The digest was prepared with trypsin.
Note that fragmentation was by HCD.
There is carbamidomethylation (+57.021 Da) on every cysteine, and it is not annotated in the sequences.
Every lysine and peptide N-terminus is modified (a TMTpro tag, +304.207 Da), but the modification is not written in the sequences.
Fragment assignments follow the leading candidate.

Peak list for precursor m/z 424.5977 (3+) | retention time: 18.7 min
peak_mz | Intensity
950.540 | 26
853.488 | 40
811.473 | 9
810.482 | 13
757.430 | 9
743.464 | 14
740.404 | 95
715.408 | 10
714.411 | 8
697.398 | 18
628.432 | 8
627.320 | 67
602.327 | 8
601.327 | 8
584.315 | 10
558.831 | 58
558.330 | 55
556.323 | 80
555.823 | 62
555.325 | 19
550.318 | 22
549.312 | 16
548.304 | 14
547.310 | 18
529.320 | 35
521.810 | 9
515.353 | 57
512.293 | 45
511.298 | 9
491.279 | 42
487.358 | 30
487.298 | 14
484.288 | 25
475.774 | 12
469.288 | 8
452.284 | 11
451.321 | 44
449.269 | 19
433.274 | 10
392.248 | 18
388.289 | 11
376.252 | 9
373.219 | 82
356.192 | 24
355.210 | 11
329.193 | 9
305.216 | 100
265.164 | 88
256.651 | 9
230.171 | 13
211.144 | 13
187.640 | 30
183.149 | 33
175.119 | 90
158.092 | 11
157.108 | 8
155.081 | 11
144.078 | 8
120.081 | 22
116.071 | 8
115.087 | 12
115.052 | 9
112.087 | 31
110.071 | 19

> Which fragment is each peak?
112.087 = R-NH3 immonium | 157.108 = y1-H2O | 158.092 = y1-NH3 | 175.119 = y1 | 256.651 = y4-NH3(2+) | 265.164 = y4(2+) | 305.216 = cleaved tag | 355.210 = y3-H2O | 356.192 = y3-NH3 | 373.219 = y3 | 487.358 = a2 | 512.293 = y4-NH3 | 515.353 = b2 | 529.320 = y4 | 627.320 = y5-NH3 | 628.432 = b3 | 740.404 = y6-NH3 | 743.464 = b4 | 757.430 = y6 | 853.488 = y7-NH3

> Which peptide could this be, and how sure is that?
PILDRPTR
Confidence in the match: confident

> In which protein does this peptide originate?
SUZ RNA-binding domain-containing (SZRD1, Q7Z422), residues 115 to 122.